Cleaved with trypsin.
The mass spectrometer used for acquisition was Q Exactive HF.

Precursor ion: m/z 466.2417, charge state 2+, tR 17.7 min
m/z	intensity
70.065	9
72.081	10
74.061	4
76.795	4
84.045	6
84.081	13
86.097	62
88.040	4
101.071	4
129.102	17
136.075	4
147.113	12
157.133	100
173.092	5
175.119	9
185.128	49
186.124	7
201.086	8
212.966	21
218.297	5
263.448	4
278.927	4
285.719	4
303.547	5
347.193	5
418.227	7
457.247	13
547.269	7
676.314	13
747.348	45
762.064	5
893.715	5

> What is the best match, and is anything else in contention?
ALAEEAAEK
Confidence: 0.99
Not ruled out: none

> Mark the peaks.
157.13 a(2)
86.10 Imm-L/I
185.13 b(2)
747.35 y(7)
129.10 y(1)-18
84.08 Imm-K-17
676.31 y(6)
147.11 y(1)
201.09 int. AE
547.27 y(5)
418.23 y(4)
84.05 Imm-E-18
347.19 y(3)
173.09 int. AE-28

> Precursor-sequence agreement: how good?
With a calculated m/z of 466.2402, the error comes to +3.2 ppm.

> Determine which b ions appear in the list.
b2.

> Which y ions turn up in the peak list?
y1, y3, y4, y5, y6 and y7.

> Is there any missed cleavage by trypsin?
There are none.